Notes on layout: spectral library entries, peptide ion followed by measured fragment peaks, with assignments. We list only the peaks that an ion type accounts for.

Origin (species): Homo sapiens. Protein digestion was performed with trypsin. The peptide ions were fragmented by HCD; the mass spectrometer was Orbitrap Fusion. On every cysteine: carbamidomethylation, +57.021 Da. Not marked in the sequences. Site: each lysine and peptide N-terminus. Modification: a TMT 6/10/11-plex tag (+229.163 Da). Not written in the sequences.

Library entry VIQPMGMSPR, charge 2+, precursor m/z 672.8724
175.119 15 [y1],
230.170 100 [intact tag],
255.145 44 [y2-NH3],
272.172 17 [y2],
301.243 45 [a1],
329.238 74 [b1],
342.177 13 [y3-NH3],
442.322 41 [b2],
542.388 11 [a3],
570.381 79 [b3],
663.867 12 [parent-H2O²⁺],
664.363 19 [parent-NH3²⁺],
758.334 10 [y7-NH3],
775.360 66 [y7],
798.473 12 [b5],
855.497 25 [b6],
903.417 44 [y8],
986.540 20 [b7],
1016.502 88 [y9],
1073.569 25 [b8]
Conf.: 99%